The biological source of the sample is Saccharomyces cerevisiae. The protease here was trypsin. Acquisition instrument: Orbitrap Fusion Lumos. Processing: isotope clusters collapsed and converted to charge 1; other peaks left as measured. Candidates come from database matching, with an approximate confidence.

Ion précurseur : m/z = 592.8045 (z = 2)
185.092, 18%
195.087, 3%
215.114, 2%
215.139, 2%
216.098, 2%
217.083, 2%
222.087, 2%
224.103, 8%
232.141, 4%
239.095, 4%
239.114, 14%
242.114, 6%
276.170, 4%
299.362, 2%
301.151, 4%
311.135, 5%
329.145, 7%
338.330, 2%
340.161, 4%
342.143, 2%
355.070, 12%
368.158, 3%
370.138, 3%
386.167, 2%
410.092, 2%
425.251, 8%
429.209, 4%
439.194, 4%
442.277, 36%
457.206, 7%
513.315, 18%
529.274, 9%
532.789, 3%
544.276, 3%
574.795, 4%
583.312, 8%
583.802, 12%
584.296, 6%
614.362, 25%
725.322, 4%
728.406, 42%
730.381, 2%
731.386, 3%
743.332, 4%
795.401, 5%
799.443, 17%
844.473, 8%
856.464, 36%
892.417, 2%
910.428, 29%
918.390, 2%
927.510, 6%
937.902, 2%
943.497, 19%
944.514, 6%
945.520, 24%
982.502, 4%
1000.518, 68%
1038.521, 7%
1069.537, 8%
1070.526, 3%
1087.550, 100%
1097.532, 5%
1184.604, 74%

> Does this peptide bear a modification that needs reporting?
Nope.

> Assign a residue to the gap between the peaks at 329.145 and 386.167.
The residue matching the gap of 57.022 is glycine (G), residue mass 57.021.

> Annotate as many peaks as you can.
185.092 b2+
215.114 y2-NH3+
216.098 internal NT
224.103 b3-H2O+
232.141 y2+
242.114 b3+
301.151 a4+
311.135 b4-H2O+
329.145 b4+
368.158 b5-H2O+
386.167 b5+
425.251 y4-NH3+
429.209 a6+
439.194 b6-H2O+
442.277 y4+
457.206 b6+
513.315 y5+
544.276 y12++
583.802 prec-H2O++
584.296 prec-NH3++
614.362 y6+
725.322 b9-H2O+
728.406 y7+
743.332 b9+
799.443 y8+
856.464 y9+
943.497 y10+
982.502 y11-H2O+
1000.518 y11+
1069.537 y12-H2O+
1070.526 y12-NH3+
1087.550 y12+
1184.604 prec+

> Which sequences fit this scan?
PSGSGANTAPLGR
Assignment confidence: high